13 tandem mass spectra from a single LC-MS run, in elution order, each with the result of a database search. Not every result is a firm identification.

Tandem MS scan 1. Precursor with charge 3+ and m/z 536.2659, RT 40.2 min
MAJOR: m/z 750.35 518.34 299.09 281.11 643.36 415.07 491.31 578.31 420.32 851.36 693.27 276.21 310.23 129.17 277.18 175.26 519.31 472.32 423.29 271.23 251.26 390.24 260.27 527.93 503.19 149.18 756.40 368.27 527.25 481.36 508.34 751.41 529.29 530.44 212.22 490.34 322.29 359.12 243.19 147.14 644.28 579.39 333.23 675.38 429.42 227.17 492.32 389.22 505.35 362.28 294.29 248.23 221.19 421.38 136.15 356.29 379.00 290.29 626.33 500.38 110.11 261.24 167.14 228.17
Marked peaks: 175.26 (y1) | 333.23 (y3) | 167.14 (y3²⁺) | 420.32 (y4) | 491.31 (y5) | 578.31 (y6) | 693.27 (y7) | 750.35 (y8) | 851.36 (y9) | 529.29 (b5) | 643.36 (b6) | 322.29 (b6²⁺) | 756.40 (b7) | 429.42 (b8²⁺) | 675.38 (y7-H2O) | 626.33 (b6-NH3) | 248.23 (a2) | 276.21 (y2 or b2) | 421.38 (y4 isotope) | 492.32 (y5 isotope) | 579.39 (y6 isotope) | 644.28 (b6 isotope) | 751.41 (y8 isotope)
Ranked matches:
1. KM[Oxidation]PGVNLTGN[Deamidated]SASGTR | 0.70
2. KMP[Oxidation]GVNLTGN[Deamidated]SASGTR | 0.30
The doubt is over which residue is modified.

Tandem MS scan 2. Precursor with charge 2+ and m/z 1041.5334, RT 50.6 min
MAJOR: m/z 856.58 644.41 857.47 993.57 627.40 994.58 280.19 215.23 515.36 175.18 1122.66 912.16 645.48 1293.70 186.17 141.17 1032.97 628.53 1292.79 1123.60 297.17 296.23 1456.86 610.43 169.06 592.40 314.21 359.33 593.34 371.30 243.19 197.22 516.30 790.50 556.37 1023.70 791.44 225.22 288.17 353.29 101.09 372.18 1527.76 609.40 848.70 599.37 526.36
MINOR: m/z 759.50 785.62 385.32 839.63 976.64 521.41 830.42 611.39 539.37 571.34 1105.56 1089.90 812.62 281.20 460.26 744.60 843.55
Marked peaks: 175.18 (y1) | 288.17 (y2) | 359.33 (y3) | 515.36 (y5) | 644.41 (y6) | 759.50 (y7) | 856.58 (y8) | 993.57 (y9) | 1122.66 (y10) | 1292.79 (y12) | 243.19 (b2) | 371.30 (b3) | 556.37 (b4) | 627.40 (b5) | 790.50 (b6) | 1105.56 (y10-NH3) | 225.22 (b2-H2O) | 353.29 (b3-H2O) | 539.37 (b4-NH3) | 609.40 (b5-H2O) | 610.43 (b5-NH3) | 830.42 (b7-NH3) | 215.23 (a2) | 599.37 (a5) | 516.30 (y5 isotope) | 611.39 (b5-NH3 isotope) | 628.53 (b5 isotope) | 645.48 (y6 isotope) | 857.47 (y8 isotope) | 994.58 (y9 isotope) | 1123.60 (y10 isotope)
Ranked matches:
1. EIQK[Carbamidomethyl]AYGIEHPDEGVALR | 0.75
2. another sequence or form | 0.25

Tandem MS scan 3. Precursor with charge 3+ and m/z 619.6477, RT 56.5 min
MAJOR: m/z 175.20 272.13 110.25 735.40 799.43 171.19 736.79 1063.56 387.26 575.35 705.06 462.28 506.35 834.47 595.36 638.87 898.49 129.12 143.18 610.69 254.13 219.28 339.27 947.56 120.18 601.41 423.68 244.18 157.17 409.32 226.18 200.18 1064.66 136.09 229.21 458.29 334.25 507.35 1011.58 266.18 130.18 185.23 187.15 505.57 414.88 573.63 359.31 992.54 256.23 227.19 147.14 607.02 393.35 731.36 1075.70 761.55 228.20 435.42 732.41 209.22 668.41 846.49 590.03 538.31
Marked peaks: 175.20 (y1) | 409.32 (y3) | 538.31 (y4) | 595.36 (y5) | 799.43 (y7) | 898.49 (y8) | 1011.58 (y9) | 506.35 (y9²⁺) | 638.87 (y11²⁺) | 736.79 (y13²⁺) | 171.19 (b2) | 272.13 (b3) | 846.49 (b8) | 423.68 (b8²⁺) | 157.17 (y1-H2O) | 254.13 (b3-H2O) | 414.88 (b8-H2O²⁺) | 143.18 (a2) | 244.18 (a3) | 110.25 (imm(H)) | 136.09 (imm(Y))
Ranked matches:
1. [Delta:H(2)C(2)]-SGTLPVHQIVGM[Oxidation]GEAYR | 0.85
2. another sequence or form | 0.15

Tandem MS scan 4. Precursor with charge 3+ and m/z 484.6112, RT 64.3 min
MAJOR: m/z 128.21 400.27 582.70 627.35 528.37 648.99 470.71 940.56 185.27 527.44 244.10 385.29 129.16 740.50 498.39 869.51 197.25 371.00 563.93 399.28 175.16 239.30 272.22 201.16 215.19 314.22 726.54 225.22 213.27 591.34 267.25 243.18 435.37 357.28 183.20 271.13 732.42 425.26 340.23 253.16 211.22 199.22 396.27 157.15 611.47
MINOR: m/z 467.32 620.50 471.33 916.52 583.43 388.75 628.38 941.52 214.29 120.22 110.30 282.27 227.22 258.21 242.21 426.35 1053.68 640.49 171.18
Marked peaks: 175.16 (y1) | 400.27 (y3) | 528.37 (y4) | 627.35 (y5) | 740.50 (y6) | 371.00 (y6²⁺) | 869.51 (y7) | 435.37 (y7²⁺) | 940.56 (y8) | 470.71 (y8²⁺) | 1053.68 (y9) | 591.34 (y10²⁺) | 648.99 (y11²⁺) | 271.13 (b2) | 399.28 (b3) | 583.43 (b5) | 157.15 (y1-H2O) | 253.16 (b2-H2O) | 128.21 (a1) | 243.18 (a2) | 314.22 (y5²⁺ or y8³⁺) | 628.38 (y5 isotope) | 941.52 (y8 isotope)
Ranked matches:
1. [Acetyl]-LDQLAEIVKPQR | 0.85
2. another sequence or form | 0.15

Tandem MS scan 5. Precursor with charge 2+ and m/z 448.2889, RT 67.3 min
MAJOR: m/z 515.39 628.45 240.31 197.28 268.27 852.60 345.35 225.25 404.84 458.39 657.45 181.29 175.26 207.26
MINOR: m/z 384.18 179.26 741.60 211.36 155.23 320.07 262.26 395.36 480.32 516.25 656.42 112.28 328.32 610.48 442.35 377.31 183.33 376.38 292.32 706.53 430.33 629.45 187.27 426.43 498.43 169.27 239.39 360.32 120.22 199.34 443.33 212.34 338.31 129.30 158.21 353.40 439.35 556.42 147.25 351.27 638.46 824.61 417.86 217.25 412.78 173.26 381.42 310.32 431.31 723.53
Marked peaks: 175.26 (y1) | 345.35 (y3) | 458.39 (y4) | 515.39 (y5) | 628.45 (y6) | 741.60 (y7) | 824.61 (y8) | 155.23 (b2) | 268.27 (b3) | 381.42 (b4) | 158.21 (y1-NH3) | 328.32 (y3-NH3) | 498.43 (y5-NH3) | 610.48 (y6-H2O) | 723.53 (y7-H2O) | 240.31 (a3) | 516.25 (y5 isotope) | 629.45 (y6 isotope)
Ranked matches:
1. AT[Dehydrated]LLGLGLR | 0.85
2. another sequence or form | 0.15

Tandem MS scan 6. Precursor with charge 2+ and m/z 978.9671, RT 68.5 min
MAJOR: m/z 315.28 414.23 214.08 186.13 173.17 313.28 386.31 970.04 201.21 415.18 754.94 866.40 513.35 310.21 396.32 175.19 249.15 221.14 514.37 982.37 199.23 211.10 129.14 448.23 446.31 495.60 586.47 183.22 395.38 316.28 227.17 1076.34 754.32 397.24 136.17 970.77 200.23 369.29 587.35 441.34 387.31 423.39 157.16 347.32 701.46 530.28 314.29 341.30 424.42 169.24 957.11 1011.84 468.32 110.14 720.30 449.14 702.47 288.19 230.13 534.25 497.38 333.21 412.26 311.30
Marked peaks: 333.21 (y3) | 448.23 (y4) | 866.40 (y8) | 201.21 (b2) | 315.28 (b3) | 414.23 (b4) | 513.35 (b5) | 129.14 (y1-H2O) | 183.22 (b2-H2O) | 396.32 (b4-H2O) | 173.17 (a2) | 386.31 (a4) | 415.18 (b4 isotope)
Ranked matches:
1. TVNVVVTDM[Oxidation]DGTFLDDAK at M+1 | 0.90

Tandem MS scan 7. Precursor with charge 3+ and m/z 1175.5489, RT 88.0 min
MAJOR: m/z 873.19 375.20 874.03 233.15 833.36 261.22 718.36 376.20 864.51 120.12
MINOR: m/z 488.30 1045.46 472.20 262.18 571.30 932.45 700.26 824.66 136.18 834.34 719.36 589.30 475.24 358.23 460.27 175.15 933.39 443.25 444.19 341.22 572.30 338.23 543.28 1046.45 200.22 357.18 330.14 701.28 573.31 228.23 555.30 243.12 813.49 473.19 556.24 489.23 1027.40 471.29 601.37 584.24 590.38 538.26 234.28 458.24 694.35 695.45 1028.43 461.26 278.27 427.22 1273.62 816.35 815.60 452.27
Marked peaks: 175.15 (y1) | 338.23 (y2) | 475.24 (y3) | 589.30 (y4) | 718.36 (y5) | 833.36 (y6) | 932.45 (y7) | 1045.46 (y8) | 1273.62 (y10) | 694.35 (y11²⁺) | 824.66 (y13²⁺) | 873.19 (y14²⁺) | 261.22 (b2) | 375.20 (b3) | 488.30 (b4) | 601.37 (b5) | 458.24 (y3-NH3) | 571.30 (y4-H2O) | 700.26 (y5-H2O) | 816.35 (y6-NH3) | 243.12 (b2-H2O) | 357.18 (b3-H2O) | 358.23 (b3-NH3) | 471.29 (b4-NH3) | 233.15 (a2) | 460.27 (a4) | 120.12 (imm(F)) | 136.18 (imm(Y)) | 376.20 (b3 isotope) | 489.23 (b4 isotope) | 590.38 (y4 isotope) | 719.36 (y5 isotope) | 834.34 (y6 isotope) | 933.39 (y7 isotope) | 1046.45 (y8 isotope)
Ranked matches:
1. LFNLLENNQSQSN[Deamidated]GGYPPYNVELVDENHYR | 0.20
2. LFNLLEN[Deamidated]NQSQSNGGYPPYNVELVDENHYR | 0.05
3. LFNLLENN[Deamidated]QSQSNGGYPPYNVELVDENHYR | 0.05
4. another sequence or form | 0.70
The doubt is over which residue is modified.

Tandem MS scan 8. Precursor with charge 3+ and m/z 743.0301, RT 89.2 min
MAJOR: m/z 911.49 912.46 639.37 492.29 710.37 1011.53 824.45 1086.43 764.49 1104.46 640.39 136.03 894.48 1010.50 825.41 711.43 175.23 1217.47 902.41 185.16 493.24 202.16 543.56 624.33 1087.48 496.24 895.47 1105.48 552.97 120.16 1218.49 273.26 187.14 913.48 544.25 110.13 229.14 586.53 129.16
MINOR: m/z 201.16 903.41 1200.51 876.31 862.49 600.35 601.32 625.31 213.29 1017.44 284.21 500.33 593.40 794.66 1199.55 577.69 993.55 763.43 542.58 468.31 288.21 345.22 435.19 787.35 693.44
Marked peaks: 175.23 (y1) | 288.21 (y2) | 435.19 (y3) | 492.29 (y4) | 639.37 (y5) | 710.37 (y6) | 824.45 (y7) | 911.49 (y8) | 1010.50 (y9) | 496.24 (b5) | 624.33 (b6) | 787.35 (b7) | 902.41 (b8) | 1017.44 (b9) | 1104.46 (b10) | 552.97 (b10²⁺) | 1217.47 (b11) | 894.48 (y8-NH3) | 993.55 (y9-NH3) | 284.21 (b3-H2O) | 1086.43 (b10-H2O) | 1199.55 (b11-H2O) | 600.35 (b11-H2O²⁺) | 468.31 (a5) | 110.13 (imm(H)) | 120.16 (imm(F)) | 136.03 (imm(Y)) | 493.24 (y4 isotope) | 640.39 (y5 isotope) | 895.47 (y8-NH3 isotope) | 903.41 (b8 isotope) | 912.46 (y8 isotope) | 1087.48 (b10-H2O isotope) | 1105.48 (b10 isotope) | 1218.49 (b11 isotope)
Ranked matches:
1. STLGHQYDN[Deamidated]SLVSNAFGFLR | 0.90
2. STLGHQ[Deamidated]YDNSLVSNAFGFLR | 0.05
The doubt is over which residue is modified.

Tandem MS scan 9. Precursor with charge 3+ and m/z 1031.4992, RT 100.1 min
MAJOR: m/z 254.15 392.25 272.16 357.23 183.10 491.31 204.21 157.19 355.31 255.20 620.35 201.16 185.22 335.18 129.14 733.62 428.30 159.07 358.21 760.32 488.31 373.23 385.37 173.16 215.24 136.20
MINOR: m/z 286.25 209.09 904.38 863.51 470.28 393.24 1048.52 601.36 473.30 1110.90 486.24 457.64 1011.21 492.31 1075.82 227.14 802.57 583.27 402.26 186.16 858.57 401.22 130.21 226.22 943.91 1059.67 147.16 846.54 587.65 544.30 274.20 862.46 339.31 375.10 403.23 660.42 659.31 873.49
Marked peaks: 147.16 (y1) | 204.21 (y2) | 335.18 (y3) | 392.25 (y4) | 491.31 (y5) | 620.35 (y6) | 862.46 (y8) | 1048.52 (y10) | 904.38 (y17²⁺) | 1011.21 (y19²⁺) | 1075.82 (y20²⁺) | 185.22 (b2) | 470.28 (b5) | 129.14 (y1-H2O) | 473.30 (y5-H2O) | 863.51 (b16-H2O²⁺) | 157.19 (a2) | 159.07 (imm(W)) | 393.24 (y4 isotope) | 492.31 (y5 isotope)
Ranked matches:
1. LAAITDWTAENVHHAIQ[Deamidated]ATADELEVGMGK | 0.60
2. LAAITDWTAEN[Deamidated]VHHAIQATADELEVGMGK | 0.25
3. another sequence or form | 0.15
The doubt is over which residue is modified.

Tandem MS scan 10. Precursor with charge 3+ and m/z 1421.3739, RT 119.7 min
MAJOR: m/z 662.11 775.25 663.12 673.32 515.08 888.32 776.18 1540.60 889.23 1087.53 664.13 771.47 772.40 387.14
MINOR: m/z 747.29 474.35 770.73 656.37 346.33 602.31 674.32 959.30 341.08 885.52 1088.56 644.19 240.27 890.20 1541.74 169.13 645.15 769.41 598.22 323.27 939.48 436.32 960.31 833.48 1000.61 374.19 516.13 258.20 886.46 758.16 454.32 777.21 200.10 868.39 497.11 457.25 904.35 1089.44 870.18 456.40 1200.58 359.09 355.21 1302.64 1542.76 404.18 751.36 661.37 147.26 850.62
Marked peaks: 346.33 (y3) | 474.35 (y4) | 602.31 (y5) | 673.32 (y6) | 772.40 (y7) | 885.52 (y8) | 1000.61 (y9) | 1087.53 (y10) | 1200.58 (y11) | 770.73 (y15²⁺) | 387.14 (b4) | 515.08 (b5) | 662.11 (b6) | 775.25 (b7) | 888.32 (b8) | 959.30 (b9) | 457.25 (y4-NH3) | 656.37 (y6-NH3) | 868.39 (y8-NH3) | 497.11 (b5-H2O) | 644.19 (b6-H2O) | 758.16 (b7-NH3) | 359.09 (a4) | 747.29 (a7) | 516.13 (b5 isotope) | 663.12 (b6 isotope) | 674.32 (y6 isotope) | 776.18 (b7 isotope) | 886.46 (y8 isotope) | 889.23 (b8 isotope) | 960.31 (b9 isotope)
Ranked matches:
1. C[Pyro-carbamidomethyl]GDAQM[Oxidation]LLAEEQTQLAHLNNTAVTIPAATLSDLVAQQAQK | 0.35
2. another sequence or form | 0.65

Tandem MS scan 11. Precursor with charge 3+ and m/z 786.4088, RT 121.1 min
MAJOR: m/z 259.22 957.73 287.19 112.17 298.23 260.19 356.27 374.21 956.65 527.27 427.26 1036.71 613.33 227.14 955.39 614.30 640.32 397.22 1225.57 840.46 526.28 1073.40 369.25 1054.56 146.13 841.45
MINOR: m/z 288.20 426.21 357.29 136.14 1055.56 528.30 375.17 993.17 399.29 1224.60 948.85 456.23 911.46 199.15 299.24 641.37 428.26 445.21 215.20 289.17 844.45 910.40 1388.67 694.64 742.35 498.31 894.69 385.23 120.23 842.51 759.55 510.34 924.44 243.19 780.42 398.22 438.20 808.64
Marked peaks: 426.21 (y3) | 527.27 (y4) | 640.32 (y5) | 840.46 (y7) | 955.39 (y8) | 1054.56 (y9) | 1224.60 (y11) | 613.33 (y11²⁺) | 694.64 (y12²⁺) | 808.64 (y14²⁺) | 287.19 (b2) | 374.21 (b3) | 445.21 (b4) | 742.35 (b7) | 510.34 (y4-NH3) | 356.27 (b3-H2O) | 427.26 (b4-H2O) | 146.13 (a1) | 259.22 (a2) | 780.42 (precursor-H2O³⁺) | 136.14 (imm(Y)) | 375.17 (b3 isotope) | 428.26 (b4-H2O isotope) | 528.30 (y4 isotope) | 1055.56 (y9 isotope)
Ranked matches:
1. [Delta:H(2)C(2)]-FLSAPEAVEYGLVDSILTHRN | 0.85
2. another sequence or form | 0.15

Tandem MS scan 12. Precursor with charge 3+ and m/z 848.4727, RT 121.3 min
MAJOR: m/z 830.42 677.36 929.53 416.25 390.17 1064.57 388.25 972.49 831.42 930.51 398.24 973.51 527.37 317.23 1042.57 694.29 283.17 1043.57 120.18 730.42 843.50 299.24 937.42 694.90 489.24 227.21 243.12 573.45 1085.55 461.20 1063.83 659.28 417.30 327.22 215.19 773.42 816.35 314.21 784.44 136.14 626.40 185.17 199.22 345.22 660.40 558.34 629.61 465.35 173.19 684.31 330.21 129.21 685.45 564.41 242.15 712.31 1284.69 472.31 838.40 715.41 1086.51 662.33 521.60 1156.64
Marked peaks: 390.17 (y4) | 527.37 (y5) | 626.40 (y6) | 773.42 (y7) | 830.42 (y8) | 929.53 (y9) | 465.35 (y9²⁺) | 1042.57 (y10) | 1284.69 (y12) | 677.36 (y19³⁺) | 1064.57 (y20²⁺) | 173.19 (b2) | 317.23 (b4) | 416.25 (b5) | 573.45 (b12²⁺) | 694.29 (b14²⁺) | 129.21 (y1-H2O) | 242.15 (b3-H2O) | 398.24 (b5-H2O) | 564.41 (b12-H2O²⁺) | 388.25 (a5) | 120.18 (imm(F)) | 417.30 (b5 isotope) | 831.42 (y8 isotope) | 930.51 (y9 isotope)
Ranked matches:
1. ATSGVPGKFQTAIELIVGFVHGSVK at M+1 | 0.95

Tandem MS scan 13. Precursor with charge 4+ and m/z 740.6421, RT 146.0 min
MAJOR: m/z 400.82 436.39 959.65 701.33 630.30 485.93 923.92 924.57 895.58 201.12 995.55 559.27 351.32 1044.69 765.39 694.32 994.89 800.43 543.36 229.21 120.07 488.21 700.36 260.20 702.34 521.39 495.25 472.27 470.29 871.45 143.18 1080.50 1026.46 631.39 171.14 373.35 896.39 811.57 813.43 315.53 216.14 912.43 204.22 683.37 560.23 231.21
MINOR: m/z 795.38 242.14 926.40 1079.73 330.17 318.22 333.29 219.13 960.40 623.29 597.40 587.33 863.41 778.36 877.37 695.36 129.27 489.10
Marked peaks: 472.27 (y4) | 700.36 (y6) | 495.25 (y8²⁺) | 994.89 (y17²⁺) | 1080.50 (y19²⁺) | 800.43 (b9) | 400.82 (b9²⁺) | 630.30 (b14²⁺) | 871.45 (b18²⁺) | 683.37 (y6-NH3)
Ranked matches:
1. DVASLAGVSTATVSRVINQTAW[Dioxidation]VEPVTR | 0.40
2. another sequence or form | 0.60

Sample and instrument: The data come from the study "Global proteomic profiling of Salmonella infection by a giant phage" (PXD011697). Recorded for this sample: organism: Salmonella enterica serovar Typhimurium; material: cells; medium: M9CA medium with glucose. Digestion: trypsin. Acquired on Orbitrap Fusion Lumos. MS2 resolution: low (0.5 m/z tolerance).